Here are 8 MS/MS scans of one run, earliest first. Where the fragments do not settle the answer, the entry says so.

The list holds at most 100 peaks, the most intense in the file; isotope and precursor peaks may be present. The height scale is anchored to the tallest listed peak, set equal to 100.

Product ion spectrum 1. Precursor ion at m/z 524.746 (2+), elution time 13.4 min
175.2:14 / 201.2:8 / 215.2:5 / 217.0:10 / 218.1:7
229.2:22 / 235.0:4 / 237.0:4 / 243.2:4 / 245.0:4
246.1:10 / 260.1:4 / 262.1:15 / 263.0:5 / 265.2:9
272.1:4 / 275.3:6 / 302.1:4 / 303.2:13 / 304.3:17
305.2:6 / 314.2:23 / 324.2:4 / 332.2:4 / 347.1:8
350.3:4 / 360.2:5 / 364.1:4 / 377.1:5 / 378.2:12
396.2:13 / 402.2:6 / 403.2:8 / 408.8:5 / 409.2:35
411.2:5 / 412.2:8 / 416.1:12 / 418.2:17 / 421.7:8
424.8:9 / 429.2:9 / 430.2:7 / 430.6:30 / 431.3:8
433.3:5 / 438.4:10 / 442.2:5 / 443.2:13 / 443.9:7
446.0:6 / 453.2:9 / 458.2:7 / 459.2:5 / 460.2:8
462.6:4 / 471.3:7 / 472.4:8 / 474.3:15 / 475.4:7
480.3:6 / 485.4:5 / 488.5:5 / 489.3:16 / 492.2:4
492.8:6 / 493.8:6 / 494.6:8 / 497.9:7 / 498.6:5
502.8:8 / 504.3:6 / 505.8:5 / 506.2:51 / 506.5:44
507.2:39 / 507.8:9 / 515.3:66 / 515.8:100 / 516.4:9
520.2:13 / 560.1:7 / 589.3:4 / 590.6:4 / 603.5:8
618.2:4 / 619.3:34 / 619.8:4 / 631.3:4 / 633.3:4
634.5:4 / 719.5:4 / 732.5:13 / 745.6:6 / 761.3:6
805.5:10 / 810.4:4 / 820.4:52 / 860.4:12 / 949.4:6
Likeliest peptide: VEDDTAATAR
Est. probability: 95%
Annotation: 175.2 [y_1], 201.2 [a_2], 229.2 [b_2], 246.1 [y_2], 418.2 [y_4], 471.3 [y_5-H2O], 489.3 [y_5], 515.8 [precursor-H2O²⁺], 631.3 [b_6], 820.4 [y_8], 949.4 [y_9]

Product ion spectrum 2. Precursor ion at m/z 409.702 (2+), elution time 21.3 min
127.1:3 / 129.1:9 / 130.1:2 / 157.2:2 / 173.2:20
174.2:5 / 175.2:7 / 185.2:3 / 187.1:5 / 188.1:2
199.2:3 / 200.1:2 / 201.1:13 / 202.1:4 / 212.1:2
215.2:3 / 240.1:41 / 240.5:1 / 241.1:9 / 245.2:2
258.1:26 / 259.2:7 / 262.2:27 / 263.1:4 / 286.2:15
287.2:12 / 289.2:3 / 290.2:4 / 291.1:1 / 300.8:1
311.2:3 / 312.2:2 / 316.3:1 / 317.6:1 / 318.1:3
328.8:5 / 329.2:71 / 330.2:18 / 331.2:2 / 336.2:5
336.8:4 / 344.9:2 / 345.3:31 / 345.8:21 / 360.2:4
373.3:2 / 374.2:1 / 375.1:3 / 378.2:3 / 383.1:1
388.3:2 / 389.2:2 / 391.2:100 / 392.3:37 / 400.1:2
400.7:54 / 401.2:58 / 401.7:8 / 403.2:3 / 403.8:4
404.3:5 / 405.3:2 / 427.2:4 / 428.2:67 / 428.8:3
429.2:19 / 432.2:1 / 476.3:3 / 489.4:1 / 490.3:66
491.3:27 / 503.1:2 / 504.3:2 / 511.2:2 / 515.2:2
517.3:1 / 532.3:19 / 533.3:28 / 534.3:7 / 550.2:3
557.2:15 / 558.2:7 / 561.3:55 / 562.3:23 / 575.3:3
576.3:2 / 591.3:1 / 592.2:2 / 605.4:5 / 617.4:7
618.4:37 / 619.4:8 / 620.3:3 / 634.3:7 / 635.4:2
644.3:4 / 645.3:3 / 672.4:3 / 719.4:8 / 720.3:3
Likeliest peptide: LSGAADER
Est. probability: 80%
Annotation: 173.2 [a_2], 175.2 [y_1], 201.1 [b_2], 240.1 [b_3-H2O], 258.1 [b_3], 286.2 [y_2-H2O], 311.2 [b_4-H2O], 329.2 [b_4], 400.7 [precursor-H2O²⁺], 490.3 [y_4], 491.3 [y_4 iso1], 515.2 [b_6], 561.3 [y_5], 562.3 [y_5 iso1], 618.4 [y_6], 619.4 [y_6 iso1], 644.3 [b_7]

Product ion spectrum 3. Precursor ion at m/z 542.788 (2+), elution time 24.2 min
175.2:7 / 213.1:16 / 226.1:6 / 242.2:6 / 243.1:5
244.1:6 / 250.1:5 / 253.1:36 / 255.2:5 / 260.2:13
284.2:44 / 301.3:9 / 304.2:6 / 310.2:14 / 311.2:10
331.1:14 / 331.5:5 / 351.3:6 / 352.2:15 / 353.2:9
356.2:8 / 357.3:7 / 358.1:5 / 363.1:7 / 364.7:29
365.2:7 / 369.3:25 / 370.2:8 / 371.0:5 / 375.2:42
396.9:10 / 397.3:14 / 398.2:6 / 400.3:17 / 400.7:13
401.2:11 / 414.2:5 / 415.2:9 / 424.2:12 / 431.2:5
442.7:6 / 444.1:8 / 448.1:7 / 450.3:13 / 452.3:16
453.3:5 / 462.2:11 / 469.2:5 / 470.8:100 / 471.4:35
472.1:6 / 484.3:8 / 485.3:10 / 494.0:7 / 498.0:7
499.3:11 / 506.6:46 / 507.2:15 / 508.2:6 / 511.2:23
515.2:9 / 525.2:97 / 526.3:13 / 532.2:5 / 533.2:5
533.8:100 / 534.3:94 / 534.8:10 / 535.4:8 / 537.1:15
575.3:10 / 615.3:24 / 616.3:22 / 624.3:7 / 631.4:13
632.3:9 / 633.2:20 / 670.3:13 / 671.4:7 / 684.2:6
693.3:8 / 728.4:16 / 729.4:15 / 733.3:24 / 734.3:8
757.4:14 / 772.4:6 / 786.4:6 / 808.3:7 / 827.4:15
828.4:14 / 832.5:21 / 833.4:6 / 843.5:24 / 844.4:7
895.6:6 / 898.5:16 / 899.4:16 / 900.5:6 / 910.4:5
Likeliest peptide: no peptide assigned

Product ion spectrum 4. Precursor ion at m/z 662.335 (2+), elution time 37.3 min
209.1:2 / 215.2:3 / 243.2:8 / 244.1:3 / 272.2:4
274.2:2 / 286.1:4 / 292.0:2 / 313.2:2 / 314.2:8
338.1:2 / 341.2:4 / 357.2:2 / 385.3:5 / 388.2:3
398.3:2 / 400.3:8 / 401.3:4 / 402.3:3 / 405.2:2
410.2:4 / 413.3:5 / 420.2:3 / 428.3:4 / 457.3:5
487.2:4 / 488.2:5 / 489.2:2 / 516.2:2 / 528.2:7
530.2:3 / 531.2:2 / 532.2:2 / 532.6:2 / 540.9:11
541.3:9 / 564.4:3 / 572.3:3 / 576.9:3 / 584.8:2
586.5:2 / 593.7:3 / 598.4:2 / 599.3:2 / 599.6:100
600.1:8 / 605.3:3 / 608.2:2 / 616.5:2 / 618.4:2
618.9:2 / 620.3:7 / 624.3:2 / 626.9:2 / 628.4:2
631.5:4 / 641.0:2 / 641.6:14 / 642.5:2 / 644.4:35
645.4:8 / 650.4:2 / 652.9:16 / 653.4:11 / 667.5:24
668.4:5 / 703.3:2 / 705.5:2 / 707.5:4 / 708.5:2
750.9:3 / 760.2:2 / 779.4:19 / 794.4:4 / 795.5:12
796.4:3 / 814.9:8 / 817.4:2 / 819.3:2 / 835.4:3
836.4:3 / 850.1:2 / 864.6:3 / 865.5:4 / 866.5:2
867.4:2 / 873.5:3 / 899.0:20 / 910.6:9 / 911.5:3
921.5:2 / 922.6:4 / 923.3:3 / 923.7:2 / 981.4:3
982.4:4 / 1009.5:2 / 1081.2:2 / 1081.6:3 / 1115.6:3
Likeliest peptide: AHELLDDQQVR
Est. probability: 90%
Annotation: 209.1 [b_2], 385.3 [y_3-NH3], 530.2 [y_4], 564.4 [b_5], 653.4 [precursor-H2O²⁺], 794.4 [b_7], 873.5 [y_7], 1115.6 [y_9]

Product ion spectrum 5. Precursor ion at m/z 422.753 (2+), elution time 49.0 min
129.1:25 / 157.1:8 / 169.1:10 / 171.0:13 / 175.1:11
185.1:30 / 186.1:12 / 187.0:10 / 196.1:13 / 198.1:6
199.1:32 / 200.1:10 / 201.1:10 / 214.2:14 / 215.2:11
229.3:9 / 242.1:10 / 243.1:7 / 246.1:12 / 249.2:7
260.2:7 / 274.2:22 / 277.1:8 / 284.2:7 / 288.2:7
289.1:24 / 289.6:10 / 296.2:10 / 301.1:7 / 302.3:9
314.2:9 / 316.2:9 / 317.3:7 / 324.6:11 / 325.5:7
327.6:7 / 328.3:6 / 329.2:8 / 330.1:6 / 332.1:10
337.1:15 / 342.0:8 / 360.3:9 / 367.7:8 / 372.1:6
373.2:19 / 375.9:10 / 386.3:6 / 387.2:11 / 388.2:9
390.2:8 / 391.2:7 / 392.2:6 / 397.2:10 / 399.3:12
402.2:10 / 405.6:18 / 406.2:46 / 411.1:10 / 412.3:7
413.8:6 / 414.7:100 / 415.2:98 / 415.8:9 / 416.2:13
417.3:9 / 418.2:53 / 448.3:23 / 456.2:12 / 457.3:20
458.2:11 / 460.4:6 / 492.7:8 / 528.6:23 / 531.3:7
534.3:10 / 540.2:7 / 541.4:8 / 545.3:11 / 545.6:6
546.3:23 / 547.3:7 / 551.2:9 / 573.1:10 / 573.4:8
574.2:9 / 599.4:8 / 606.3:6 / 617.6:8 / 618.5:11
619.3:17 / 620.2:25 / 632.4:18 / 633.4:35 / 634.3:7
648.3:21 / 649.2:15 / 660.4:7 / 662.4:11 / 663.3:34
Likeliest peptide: no peptide assigned

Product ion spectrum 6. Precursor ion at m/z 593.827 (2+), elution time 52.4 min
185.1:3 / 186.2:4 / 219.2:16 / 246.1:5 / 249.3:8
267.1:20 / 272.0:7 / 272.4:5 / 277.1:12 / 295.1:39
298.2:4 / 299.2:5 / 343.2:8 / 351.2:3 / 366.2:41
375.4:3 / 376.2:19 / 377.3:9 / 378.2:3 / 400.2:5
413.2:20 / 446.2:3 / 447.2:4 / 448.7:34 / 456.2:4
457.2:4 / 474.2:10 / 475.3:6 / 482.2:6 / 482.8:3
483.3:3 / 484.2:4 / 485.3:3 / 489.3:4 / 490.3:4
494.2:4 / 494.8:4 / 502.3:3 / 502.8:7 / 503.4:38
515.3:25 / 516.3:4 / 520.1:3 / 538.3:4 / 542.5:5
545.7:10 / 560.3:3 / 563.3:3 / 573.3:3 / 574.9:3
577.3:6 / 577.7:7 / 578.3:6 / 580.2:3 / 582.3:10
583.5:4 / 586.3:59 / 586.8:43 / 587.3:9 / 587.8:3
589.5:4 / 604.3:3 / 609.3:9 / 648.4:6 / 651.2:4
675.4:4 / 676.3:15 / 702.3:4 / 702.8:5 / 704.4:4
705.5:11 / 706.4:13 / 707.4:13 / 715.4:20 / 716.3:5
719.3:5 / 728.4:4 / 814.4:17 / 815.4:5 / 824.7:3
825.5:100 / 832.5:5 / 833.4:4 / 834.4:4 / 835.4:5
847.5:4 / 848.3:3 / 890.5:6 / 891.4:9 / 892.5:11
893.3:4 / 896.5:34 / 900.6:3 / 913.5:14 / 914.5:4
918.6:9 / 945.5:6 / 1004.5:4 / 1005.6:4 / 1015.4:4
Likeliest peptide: no confident match

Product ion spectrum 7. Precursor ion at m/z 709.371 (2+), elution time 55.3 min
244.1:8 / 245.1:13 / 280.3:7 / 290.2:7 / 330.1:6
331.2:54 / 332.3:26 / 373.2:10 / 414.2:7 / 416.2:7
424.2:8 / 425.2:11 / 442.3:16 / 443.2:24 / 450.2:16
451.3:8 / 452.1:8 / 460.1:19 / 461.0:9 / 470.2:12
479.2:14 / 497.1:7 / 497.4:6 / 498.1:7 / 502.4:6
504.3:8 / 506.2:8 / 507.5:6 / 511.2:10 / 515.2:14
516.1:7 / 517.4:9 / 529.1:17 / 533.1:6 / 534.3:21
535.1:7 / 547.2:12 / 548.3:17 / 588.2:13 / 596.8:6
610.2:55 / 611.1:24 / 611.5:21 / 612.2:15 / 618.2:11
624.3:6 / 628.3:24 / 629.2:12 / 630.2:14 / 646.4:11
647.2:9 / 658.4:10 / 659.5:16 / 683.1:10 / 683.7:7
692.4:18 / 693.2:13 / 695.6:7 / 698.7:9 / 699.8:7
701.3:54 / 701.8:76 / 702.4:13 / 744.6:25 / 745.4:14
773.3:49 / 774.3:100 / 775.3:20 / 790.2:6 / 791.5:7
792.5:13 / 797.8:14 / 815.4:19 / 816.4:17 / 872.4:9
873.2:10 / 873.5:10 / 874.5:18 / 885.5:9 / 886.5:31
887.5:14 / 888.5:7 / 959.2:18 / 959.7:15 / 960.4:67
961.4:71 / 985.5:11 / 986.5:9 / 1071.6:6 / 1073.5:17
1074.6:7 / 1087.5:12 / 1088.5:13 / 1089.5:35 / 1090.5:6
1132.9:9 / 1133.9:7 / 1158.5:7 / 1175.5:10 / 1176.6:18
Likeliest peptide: no peptide assigned

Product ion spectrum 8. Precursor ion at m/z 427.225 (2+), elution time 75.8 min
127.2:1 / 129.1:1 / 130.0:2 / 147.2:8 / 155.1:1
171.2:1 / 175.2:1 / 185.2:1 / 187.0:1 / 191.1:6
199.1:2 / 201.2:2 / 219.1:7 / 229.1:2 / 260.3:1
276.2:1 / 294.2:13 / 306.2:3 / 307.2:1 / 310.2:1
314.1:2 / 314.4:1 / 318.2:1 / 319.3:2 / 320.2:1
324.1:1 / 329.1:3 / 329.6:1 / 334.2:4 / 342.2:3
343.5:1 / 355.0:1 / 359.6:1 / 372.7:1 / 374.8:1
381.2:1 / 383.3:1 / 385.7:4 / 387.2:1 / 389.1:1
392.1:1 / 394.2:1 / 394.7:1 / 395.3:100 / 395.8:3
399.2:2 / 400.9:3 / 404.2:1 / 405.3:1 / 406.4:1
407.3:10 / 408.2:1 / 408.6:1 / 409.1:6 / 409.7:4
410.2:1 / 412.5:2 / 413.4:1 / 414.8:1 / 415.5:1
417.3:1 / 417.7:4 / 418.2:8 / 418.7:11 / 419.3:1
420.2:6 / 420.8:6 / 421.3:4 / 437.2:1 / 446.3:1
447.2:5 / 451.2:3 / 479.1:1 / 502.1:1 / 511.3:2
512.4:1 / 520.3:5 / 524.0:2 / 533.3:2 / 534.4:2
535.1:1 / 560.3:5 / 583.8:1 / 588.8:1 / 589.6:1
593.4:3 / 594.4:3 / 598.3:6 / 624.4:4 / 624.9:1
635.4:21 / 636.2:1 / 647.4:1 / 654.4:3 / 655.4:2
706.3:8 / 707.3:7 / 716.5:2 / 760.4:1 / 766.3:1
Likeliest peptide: no peptide assigned

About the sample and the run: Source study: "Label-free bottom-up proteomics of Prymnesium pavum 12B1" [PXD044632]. Sampled organism(s): Prymnesium parvum. Sample details: strain: 12B1; material: lyophilized cell pellet; extract: tryptic peptides (urea/SDS lysate). Protease used: trypsin. Mass spectrometer Orbitrap Fusion, fragmentation CID. Expect fragment mass errors of up to 0.5 m/z.